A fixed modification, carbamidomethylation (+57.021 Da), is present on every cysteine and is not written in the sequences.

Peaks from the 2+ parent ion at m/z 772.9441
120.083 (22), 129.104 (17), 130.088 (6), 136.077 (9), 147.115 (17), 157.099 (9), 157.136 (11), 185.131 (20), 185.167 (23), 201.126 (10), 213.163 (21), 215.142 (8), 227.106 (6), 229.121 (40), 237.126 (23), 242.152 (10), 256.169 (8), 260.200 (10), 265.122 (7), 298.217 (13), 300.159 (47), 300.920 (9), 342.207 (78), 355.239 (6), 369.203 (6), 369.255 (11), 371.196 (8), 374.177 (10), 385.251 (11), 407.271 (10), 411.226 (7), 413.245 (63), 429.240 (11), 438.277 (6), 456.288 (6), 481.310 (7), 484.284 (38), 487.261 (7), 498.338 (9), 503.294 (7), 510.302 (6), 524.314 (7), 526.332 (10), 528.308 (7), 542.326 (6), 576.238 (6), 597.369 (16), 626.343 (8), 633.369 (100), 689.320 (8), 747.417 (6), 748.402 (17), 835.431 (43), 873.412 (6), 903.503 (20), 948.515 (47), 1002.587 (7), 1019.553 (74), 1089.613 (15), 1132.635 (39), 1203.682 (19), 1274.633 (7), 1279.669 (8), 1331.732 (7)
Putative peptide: IDLALALSDPEFIK
Confidence: confident
Other candidates: none close
Modifications: none
Calculated mass: 1543.8498 Da
Share of listed intensity explained: 70%
Bonds covered: 11 of 13
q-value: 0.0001
Protein match: D-ribose pyranase (rbsD, A0AAW9JQJ1)
Location: 40-53
Measured neutral mass: 1543.874 Da
Peaks accounted for:
120.083 22 imm F
129.104 17 y1-H2O
130.088 6 y1-NH3
136.077 9 ?
147.115 17 y1
157.099 9 ?
157.136 11 int. LA-CO
185.131 20 int. LA
185.167 23 ?
201.126 10 a2
213.163 21 ?
215.142 8 ?
227.106 6 int. PE
229.121 40 b2
237.126 23 ?
242.152 10 ?
256.169 8 int. ALA
260.200 10 y2
265.122 7 ?
298.217 13 int. LAL
300.159 47 int. DLA
300.920 9 ?
342.207 78 b3
355.239 6 ?
369.203 6 ?
369.255 11 int. LALA
371.196 8 ?
374.177 10 int. PEF
385.251 11 a4
407.271 10 y3
411.226 7 ?
413.245 63 b4
429.240 11 ?
438.277 6 ?
456.288 6 ?
481.310 7 ?
484.284 38 ?
487.261 7 int. PEFI
498.338 9 a5
503.294 7 ?
510.302 6 ?
524.314 7 ?
526.332 10 b5
528.308 7 ?
542.326 6 ?
576.238 6 ?
597.369 16 b6
626.343 8 ?
633.369 100 y5
689.320 8 ?
747.417 6 ?
748.402 17 y6
835.431 43 y7
873.412 6 ?
903.503 20 ?
948.515 47 y8
1002.587 7 ?
1019.553 74 y9
1089.613 15 ?
1132.635 39 y10
1203.682 19 y11
1274.633 7 ?
1279.669 8 ?
1331.732 7 ?
Probably co-isolated: IVEISVGVLMGDAIK, charge 2, m/z 772.46; its peaks: b2 213.163, b5 542.326, y7 747.417, y9 903.503, y11 1089.613

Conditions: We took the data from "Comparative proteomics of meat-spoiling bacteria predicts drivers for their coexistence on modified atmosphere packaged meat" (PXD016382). Sample details: material: bacterial cells; medium: meat simulation medium; time: exponential growth phase. Protein cleavage by trypsin. Instrument used: Q Exactive HF-X. Fragmentation used: HCD.